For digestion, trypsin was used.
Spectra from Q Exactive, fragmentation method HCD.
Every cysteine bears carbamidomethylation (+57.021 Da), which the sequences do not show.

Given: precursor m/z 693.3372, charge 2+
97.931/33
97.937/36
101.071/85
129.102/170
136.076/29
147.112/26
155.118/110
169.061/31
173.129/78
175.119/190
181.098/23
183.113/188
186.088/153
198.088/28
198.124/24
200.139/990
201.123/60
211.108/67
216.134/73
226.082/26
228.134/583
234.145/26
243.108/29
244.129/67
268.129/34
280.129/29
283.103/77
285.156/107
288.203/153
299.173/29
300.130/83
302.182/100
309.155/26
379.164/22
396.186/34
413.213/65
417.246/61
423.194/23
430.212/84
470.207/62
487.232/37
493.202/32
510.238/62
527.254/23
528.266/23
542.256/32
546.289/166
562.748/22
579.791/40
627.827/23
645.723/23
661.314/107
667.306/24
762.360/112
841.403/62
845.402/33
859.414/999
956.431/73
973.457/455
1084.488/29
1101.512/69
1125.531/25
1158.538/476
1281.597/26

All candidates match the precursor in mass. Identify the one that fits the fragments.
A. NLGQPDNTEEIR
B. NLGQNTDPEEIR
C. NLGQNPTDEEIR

Option C: NLGQNPTDEEIR. Matched b and y ions: 11 for A, 14 for B and 16 for C.

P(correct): 99%
Annotation:
175.119	y1
288.203	y2
417.246	y3
546.289	y4
661.314	y5
762.360	y6
859.414	y7
430.212	y7++
973.457	y8
487.232	y8++
1101.512	y9
1158.538	y10
228.134	b2
285.156	b3
413.213	b4
527.254	b5
841.403	y7-H2O
956.431	y8-NH3
1084.488	y9-NH3
542.256	y9-H2O++
211.108	b2-NH3
268.129	b3-NH3
396.186	b4-NH3
200.139	a2
186.088	int GQ
243.108	int QN
299.173	int LGQ
300.130	int GQN
101.071	Q immonium